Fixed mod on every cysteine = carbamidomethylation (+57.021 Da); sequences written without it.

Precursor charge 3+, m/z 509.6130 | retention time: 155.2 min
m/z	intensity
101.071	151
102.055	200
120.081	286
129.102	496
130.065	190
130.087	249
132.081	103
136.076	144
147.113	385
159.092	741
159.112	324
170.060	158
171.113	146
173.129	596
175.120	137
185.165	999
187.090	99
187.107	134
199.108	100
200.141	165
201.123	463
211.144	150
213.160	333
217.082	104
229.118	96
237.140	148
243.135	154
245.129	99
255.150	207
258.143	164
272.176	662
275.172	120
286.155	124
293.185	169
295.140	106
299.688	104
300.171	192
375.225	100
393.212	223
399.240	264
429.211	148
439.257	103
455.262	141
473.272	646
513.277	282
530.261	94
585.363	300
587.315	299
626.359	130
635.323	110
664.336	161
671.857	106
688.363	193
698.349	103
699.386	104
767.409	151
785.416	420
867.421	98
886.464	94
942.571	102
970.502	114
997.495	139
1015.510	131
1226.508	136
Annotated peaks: 147.113 y1+ +K, 275.172 y2+ +Q, 473.272 y4+ +PT, 237.140 y4++, 587.315 y5+ +N, 688.363 y6+ +T, 785.416 y7+ +P, 393.212 y7++, 886.464 y8+ +T, 1015.510 y9+ +E, 213.160 b2+ +LV, 399.240 b3+ +W, 129.102 y1-H2O+, 130.087 y1-NH3+, 258.143 y2-NH3+, 455.262 y4-H2O+, 767.409 y7-H2O+, 997.495 y9-H2O+, 185.165 a2+, 171.113 internal TP-CO, 199.108 internal TP, 243.135 internal IE, 272.176 internal WI-CO, 286.155 internal VW, 300.171 internal WI, 429.211 internal WIE, 530.261 internal WIET, 101.071 imm(Q), 102.055 imm(E), 159.092 imm(W)
Peptide candidates:
- LVWIETPTNPTQK (99%)
Elemental formula: C70H111N17O21; Bonds covered: 10 of 12; Protein's organism: Homo sapiens; Residues whose order the peaks leave open: L1-V2, P10-T11

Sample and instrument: Material from Homo sapiens was analysed. The sample: material: cell line; strain: OVISE. The sample was digested using trypsin. Ion dissociation was performed by HCD.